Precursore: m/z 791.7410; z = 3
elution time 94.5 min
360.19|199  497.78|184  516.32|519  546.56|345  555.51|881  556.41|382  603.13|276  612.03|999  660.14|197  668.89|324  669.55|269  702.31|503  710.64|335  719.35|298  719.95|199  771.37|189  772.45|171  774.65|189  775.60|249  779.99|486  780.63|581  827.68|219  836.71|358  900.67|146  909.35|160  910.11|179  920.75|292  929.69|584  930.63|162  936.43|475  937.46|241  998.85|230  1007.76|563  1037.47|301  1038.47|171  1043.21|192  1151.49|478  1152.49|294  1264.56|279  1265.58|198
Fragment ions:
360.19	y3+
497.78	b9++
516.32	y5+
555.51	b10++
612.03	b11++
668.89	b12++
702.31	y6+
719.35	b13++
771.37	y7-H2O+
836.71	b15++
909.35	y16++
929.69	b16++
936.43	y8+
937.46	y8+ isotope
1007.76	b18++
1037.47	y9+
1038.47	y9+ isotope
1043.21	b19++
1151.49	y10+
1152.49	y10+ isotope
1264.56	y11+
1265.58	y11+ isotope
Rank 1: RLTGKHETADINTFSWGVANR
Reliability: near certain, 99%
Next best: n/a
Mods: none
Theoretical neutral mass: 2372.1985 Da
Share of listed intensity explained: 63%
Bond coverage: 10 of 20
Observed mass: 2372.201 Da

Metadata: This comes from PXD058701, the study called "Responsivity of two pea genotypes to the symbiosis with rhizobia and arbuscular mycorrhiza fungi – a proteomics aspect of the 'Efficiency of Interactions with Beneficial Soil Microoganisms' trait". Species sampled: Lathyrus oleraceus. Roots ground frozen, phenol extraction with methanol/ammonium acetate precipitation, TCEP/iodoacetamide, trypsin digestion, C18 stage-tip cleanup; label-free nanoLC (PepMap C18) DDA on LTQ-Orbitrap XL. Proteins were subjected to digestion with trypsin. Dissociation method: CID. Fragment tolerance: 0.5 m/z.